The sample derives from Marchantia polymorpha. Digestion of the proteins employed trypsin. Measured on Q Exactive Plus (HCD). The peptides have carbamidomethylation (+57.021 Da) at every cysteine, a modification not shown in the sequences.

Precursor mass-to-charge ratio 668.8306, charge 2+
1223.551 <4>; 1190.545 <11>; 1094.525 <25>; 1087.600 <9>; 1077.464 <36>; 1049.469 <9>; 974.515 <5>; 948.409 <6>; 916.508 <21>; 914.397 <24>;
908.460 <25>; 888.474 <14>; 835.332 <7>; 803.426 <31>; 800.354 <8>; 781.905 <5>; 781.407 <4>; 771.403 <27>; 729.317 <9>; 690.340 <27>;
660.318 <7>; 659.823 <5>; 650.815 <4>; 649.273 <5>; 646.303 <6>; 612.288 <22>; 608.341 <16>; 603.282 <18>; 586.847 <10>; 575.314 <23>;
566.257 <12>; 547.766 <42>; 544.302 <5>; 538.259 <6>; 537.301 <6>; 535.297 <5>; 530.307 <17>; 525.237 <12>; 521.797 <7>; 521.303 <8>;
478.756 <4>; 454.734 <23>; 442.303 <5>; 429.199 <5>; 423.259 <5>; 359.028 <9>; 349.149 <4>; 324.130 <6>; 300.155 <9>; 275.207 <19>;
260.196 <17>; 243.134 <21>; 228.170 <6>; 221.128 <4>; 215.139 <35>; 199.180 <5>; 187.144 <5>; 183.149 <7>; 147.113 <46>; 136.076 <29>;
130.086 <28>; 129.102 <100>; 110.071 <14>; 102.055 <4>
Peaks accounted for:
  102.055 imm(E)
  110.071 imm(H)
  129.102 y1-H2O+
  130.086 y1-NH3+
  136.076 imm(Y)
  147.113 y1+
  215.139 a2+
  243.134 b2+
  260.196 y2+
  300.155 b3+
  324.130 int GEH
  349.149 int YAN
  423.259 y3+
  429.199 b4+
  454.734 y7++
  537.301 y4+
  538.259 a5+
  547.766 y9++
  566.257 b5+
  603.282 y10-H2O++
  608.341 y5+
  612.288 y10++
  659.823 precursor-H2O++
  660.318 precursor-NH3++
  729.317 b6+
  771.403 y6+
  800.354 b7+
  908.460 y7+
  914.397 b8+
  1049.469 a9+
  1077.464 b9+
  1094.525 y9+
  1190.545 b10+
Suggested sequence: LEGEHYANYLK [high]
Mods: none
Calculated monoisotopic mass: 1335.6459 Da
Intensity explained: 68%
Bond coverage: 10 of 10
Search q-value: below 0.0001
Observed mass: 1335.647 Da
Order taken from the database: none